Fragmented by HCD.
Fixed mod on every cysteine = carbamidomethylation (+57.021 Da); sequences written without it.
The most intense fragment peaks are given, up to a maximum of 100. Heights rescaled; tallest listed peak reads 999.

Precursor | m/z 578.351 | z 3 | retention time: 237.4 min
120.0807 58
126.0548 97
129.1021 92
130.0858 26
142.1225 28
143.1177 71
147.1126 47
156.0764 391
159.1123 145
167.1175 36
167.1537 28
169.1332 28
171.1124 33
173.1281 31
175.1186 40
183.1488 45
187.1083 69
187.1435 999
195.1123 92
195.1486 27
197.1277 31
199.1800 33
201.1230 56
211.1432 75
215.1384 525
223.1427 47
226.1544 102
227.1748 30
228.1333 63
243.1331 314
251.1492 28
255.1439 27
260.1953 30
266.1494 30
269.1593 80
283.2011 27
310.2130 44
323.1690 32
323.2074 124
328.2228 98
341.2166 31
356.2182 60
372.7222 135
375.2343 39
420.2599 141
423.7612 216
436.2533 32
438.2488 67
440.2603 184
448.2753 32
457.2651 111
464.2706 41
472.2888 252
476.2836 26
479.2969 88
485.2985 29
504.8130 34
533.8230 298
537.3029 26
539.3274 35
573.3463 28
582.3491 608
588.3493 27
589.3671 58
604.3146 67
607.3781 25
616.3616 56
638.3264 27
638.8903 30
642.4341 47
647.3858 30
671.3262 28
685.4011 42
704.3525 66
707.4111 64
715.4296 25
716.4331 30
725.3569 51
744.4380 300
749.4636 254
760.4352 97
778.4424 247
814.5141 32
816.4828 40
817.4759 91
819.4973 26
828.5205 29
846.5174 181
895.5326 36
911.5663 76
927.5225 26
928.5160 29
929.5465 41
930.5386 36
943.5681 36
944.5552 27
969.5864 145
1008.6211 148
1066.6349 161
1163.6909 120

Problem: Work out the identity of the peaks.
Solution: 156.0764: y1+ +H, 269.1593: y2+ +L, 479.2969: y4+ +PL, 647.3858: y6+ +PA, 744.4380: y7+ +P, 372.7222: y7++, 969.5864: y9+ +PK, 485.2985: y9++, 1066.6349: y10+ +P, 533.8230: y10++, 1163.6909: y11+ +P, 582.3491: y11++, 638.8903: y12++ +I, 215.1384: b2+ +TL, 328.2228: b3+ +L, 457.2651: b4+ +E, 251.1492: y2-H2O+, 197.1277: b2-H2O+, 310.2130: b3-H2O+, 187.1435: a2+, 167.1175: int. PP-CO, 183.1488: int. IP-CO, 195.1123: int. PP, 199.1800: int. LL-CO, 211.1432: int. IP, 226.1544: int. PK, 227.1748: int. LL, 243.1331: int. LE, 266.1494: int. PPA, 323.2074: int. PPK, 356.2182: int. LLE, 420.2599: int. PPPK, 476.2836: int. PPAPL, 588.3493: int. PPKPPA, 589.3671: int. PPAPLL

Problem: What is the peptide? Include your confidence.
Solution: TLLEIPPPKPPAPLLH
Certainty: 99%

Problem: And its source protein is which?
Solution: Transcriptional repressor p66-beta (GATAD2B, Q8WXI9), residues 363 to 378.